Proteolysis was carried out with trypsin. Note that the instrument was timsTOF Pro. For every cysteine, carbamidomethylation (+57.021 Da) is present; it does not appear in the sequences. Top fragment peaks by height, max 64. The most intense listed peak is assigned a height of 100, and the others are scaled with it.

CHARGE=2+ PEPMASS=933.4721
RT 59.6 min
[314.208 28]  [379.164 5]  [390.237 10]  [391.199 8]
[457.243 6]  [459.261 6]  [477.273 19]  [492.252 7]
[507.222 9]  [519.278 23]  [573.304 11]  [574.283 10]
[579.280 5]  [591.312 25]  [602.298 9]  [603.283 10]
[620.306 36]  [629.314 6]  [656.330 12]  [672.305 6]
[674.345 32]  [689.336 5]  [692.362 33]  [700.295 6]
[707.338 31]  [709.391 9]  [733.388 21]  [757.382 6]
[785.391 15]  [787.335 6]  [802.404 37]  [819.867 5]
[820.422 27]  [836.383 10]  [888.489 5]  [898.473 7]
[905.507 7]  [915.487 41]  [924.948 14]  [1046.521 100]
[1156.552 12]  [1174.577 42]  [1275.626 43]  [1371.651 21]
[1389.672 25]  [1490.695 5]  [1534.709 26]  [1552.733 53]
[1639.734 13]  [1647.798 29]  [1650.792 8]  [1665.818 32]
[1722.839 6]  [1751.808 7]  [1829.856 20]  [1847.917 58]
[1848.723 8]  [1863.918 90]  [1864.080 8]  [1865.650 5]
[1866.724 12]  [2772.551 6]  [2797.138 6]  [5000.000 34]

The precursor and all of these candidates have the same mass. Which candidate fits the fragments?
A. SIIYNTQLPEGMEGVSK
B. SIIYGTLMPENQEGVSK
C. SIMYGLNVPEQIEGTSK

It is A, SIIYNTQLPEGMEGVSK. The matched b and y ions number 15 for A, 7 for B and 1 for C.

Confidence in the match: 99%
Fragment annotation:
b3: 314.208
int. YNT: 379.164
y4: 390.237
int. IYN: 391.199
int. NTQL: 457.243
b4-18: 459.261
b4: 477.273
int. YNTQ: 507.222
y5: 519.278
b5-18: 573.304
b5-17: 574.283
y11-17(2+): 579.280
b5: 591.312
y12-18(2+): 629.314
y7-18: 689.336
b6: 692.362
y7: 707.338
b7-18: 802.404
b7: 820.422
y8: 836.383
b8-18: 915.487
y10: 1046.521
y11: 1174.577
y12: 1275.626
y13-18: 1371.651
y13: 1389.672
y14-18: 1534.709
y14: 1552.733
y15-18: 1647.798
y15: 1665.818